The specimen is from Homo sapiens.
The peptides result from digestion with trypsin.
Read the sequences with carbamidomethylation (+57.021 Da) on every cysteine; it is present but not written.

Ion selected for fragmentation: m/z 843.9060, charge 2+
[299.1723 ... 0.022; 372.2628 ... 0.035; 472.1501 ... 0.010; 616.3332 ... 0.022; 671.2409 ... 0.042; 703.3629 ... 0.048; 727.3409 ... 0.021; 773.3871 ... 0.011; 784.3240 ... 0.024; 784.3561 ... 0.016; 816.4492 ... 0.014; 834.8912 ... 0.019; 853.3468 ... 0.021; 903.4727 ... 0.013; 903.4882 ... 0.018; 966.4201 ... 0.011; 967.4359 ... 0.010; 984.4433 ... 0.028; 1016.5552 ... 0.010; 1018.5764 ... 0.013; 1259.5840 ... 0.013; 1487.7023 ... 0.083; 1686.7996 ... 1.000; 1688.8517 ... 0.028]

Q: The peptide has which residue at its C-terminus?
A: K, lysine.

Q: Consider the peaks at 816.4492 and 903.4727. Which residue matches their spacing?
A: The match is serine (S): gap 87.0235, residue mass 87.0320.

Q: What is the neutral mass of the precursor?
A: Taking the proton mass 1.00728 off the m/z and then multiplying by 2 gives 1685.797 Da.

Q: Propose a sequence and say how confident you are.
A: AQVEY(+79.97)LSISEDPKK, 99%

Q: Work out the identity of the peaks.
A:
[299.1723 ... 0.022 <b_3>; 372.2628 ... 0.035 <y_3>; 472.1501 ... 0.010 <int. VEY(+79.97)>; 616.3332 ... 0.022 <y_5>; 671.2409 ... 0.042 <b_5>; 703.3629 ... 0.048 <y_6>; 727.3409 ... 0.021 <?>; 773.3871 ... 0.011 <?>; 784.3240 ... 0.024 <b_6>; 784.3561 ... 0.016 <?>; 816.4492 ... 0.014 <y_7>; 834.8912 ... 0.019 <prec-H2O++>; 853.3468 ... 0.021 <b_7-H2O>; 903.4727 ... 0.013 <y_8>; 903.4882 ... 0.018 <?>; 966.4201 ... 0.011 <b_8-H2O>; 967.4359 ... 0.010 <b_8-NH3>; 984.4433 ... 0.028 <b_8>; 1016.5552 ... 0.010 <y_9>; 1018.5764 ... 0.013 <?>; 1259.5840 ... 0.013 <y_10>; 1487.7023 ... 0.083 <y_12>; 1686.7996 ... 1.000 <prec>; 1688.8517 ... 0.028 <?>]

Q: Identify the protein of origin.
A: Protein MMS22-like (MMS22L, Q6ZRQ5), residues 873 to 886.